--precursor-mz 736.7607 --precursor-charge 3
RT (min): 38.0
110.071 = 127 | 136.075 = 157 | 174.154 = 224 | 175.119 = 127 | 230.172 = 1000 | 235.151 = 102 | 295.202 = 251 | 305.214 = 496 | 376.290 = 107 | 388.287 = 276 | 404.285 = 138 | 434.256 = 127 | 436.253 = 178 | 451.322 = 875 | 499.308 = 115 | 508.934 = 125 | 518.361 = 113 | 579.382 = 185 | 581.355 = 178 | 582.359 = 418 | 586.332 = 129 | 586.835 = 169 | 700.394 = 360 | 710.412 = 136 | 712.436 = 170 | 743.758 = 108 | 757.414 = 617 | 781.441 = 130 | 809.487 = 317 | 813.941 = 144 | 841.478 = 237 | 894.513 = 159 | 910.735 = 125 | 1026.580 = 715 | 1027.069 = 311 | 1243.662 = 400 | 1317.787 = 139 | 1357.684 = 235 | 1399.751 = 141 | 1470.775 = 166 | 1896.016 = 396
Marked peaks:
y1 451.322
y2 582.359
y4 809.487
b1 436.253
b3²⁺ 499.308
b5²⁺ 586.332
b7 1399.751
b7²⁺ 700.394
b8²⁺ 757.414
b9²⁺ 813.941
cleaved tag 305.214
b5²⁺ 13C 586.835
Candidate peptides:
* (+304.21)-MK(+304.21)ESSIDNLMK(+304.21) (99%)
PTMs: a TMTpro tag on the N-terminus, a TMTpro tag on K2 and a TMTpro tag on K11 | Calculated mass: 2207.2475 Da | Bonds covered: 7 of 10 | Organism: Mus musculus | Observed mass: 2207.260 Da | Residues whose order the peaks leave open: K2-E3, I6-D7

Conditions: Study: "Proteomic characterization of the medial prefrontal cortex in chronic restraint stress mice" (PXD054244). Derived from Mus musculus. Sample conditions: material: medial prefrontal cortex. Proteins were digested with trypsin. Which instrument? Orbitrap Fusion Lumos.